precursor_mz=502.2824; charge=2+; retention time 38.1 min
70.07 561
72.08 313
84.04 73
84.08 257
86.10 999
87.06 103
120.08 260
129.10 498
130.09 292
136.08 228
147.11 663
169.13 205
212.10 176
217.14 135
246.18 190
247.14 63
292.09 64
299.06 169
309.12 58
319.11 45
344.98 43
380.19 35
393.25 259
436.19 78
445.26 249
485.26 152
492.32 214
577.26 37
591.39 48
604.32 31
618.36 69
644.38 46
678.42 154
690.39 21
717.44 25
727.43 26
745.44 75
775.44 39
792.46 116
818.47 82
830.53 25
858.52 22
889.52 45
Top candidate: NPNSVVFVK
Reliability: 0.99
Mods: none
Chemical formula: C46H74N12O13
Calculated monoisotopic mass: 1002.5498 Da
Error: +0.4 ppm
Share of listed intensity explained: 63%
Cleavages seen: 8 of 8
Species: Mus musculus
Observed mass: 1002.550 Da
Annotated peaks: 70.07 [P immonium]; 72.08 [V immonium]; 84.08 [K-NH3 immonium]; 87.06 [a(1)]; 120.08 [F immonium]; 129.10 [y(1)-H2O]; 130.09 [y(1)-NH3]; 147.11 [y(1)]; 212.10 [b(2)]; 246.18 [y(2)]; 247.14 [int VF]; 309.12 [b(3)-NH3]; 393.25 [y(3)]; 445.26 [y(8)++]; 492.32 [y(4)]; 591.39 [y(5)]; 678.42 [y(6)]; 775.44 [y(7)-NH3]; 792.46 [y(7)]; 889.52 [y(8)]

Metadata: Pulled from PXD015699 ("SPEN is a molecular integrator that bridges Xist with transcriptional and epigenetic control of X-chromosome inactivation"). In terms of species, the sample is from Mus musculus. The sample: material: nuclear extract; extract: GFP-trap immunoprecipitate. Enzyme used for proteolysis: trypsin. Note that the data were acquired on Q Exactive HF-X with HCD fragmentation.